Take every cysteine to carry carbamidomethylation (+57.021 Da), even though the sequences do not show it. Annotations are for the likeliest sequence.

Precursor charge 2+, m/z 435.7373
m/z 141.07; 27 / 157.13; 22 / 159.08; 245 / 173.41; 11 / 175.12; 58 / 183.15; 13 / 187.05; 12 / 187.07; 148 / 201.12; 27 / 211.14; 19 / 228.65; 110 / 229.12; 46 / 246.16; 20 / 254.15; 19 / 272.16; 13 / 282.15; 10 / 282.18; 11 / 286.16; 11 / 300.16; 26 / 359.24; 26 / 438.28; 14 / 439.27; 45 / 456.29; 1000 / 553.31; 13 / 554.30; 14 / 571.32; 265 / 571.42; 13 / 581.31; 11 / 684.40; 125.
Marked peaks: 456.29 is y4, 571.32 is y5, 159.08 is a2, 187.07 is b2, 684.40 is y6, 228.65 is y4^2, 175.12 is y1, 229.12 is int. ID, 439.27 is y4-NH3, 201.12 is int. ID-CO, 359.24 is y3, 300.16 is b3, 246.16 is y2, 211.14 is int. PL, 554.30 is y5-NH3, 438.28 is y4-H2O, 272.16 is a3, 553.31 is y5-H2O, 183.15 is int. PL-CO, 282.18 is int. PLA, 286.16 is y5^2, 282.15 is b3-H2O
Call: DAIDPLAR [99%]
PTMs: none
Explained intensity: 95%
Backbone bonds with an ion: 6 of 7
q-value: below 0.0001
Source protein: 1,2-phenylacetyl-CoA epoxidase, subunit E (paaE, A0A0D8FXB6)
Residues: 195-202
Protein's organism: Ferrimicrobium acidiphilum
Observed mass: 869.460 Da
Order taken from the database: D1-A2

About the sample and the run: The sample analysed here came from Ferrimicrobium acidiphilum DSM 19497. Recorded for this sample: strain: DSM 19497; material: cells. Protein digestion was performed with trypsin. Setup: Orbitrap Fusion, HCD.